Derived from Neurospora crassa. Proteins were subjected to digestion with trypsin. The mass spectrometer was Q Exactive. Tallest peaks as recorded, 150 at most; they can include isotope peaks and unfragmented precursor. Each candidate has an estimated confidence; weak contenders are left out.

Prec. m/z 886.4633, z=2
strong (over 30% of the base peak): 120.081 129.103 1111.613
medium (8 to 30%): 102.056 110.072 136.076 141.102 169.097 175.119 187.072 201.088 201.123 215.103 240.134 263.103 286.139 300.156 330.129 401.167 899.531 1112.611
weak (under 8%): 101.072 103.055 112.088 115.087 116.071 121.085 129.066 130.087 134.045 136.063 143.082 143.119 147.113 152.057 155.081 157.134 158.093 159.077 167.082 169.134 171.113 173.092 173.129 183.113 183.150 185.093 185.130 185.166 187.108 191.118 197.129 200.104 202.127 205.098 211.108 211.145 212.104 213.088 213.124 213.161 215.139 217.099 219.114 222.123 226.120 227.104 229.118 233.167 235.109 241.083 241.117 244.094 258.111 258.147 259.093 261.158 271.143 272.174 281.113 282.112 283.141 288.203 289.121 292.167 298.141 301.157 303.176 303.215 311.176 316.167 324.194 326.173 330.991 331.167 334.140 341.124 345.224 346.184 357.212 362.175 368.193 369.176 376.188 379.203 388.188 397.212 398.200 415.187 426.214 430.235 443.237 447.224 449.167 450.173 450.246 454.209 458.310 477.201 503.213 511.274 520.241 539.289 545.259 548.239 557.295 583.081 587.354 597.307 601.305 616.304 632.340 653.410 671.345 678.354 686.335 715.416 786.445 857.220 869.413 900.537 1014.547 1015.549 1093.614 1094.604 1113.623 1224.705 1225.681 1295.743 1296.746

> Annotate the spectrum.
- imm. Q, 101.072
- imm. E, 102.056
- imm. R-NH3, 112.088
- imm. F, 120.081
- imm. F isotope, 121.085
- y1-NH3, 158.093
- y1, 175.119
- a2, 235.109
- b2, 263.103
- internal-VDA, 286.139
- y2, 288.203
- internal-DAL, 300.156
- internal-DAL isotope, 301.157
- internal-LPD, 326.173
- internal-DVD, 330.129
- y3, 345.224
- b3, 362.175
- internal-DALP, 397.212
- internal-DVDA, 401.167
- y4, 458.310
- b4, 477.201
- a5, 520.241
- b5, 548.239
- y5, 587.354
- y6, 715.416
- y7, 786.445
- y8, 899.531
- y8 isotope, 900.537
- y9, 1014.547
- y9 isotope, 1015.549
- y10-H2O, 1093.614
- y10-NH3, 1094.604
- y10, 1111.613
- y10 isotope, 1112.611
- y10 2nd isotope, 1113.623
- y11, 1224.705
- y12, 1295.743
- y12 isotope, 1296.746

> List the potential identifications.
FDVDALPDLAQELGIR 99%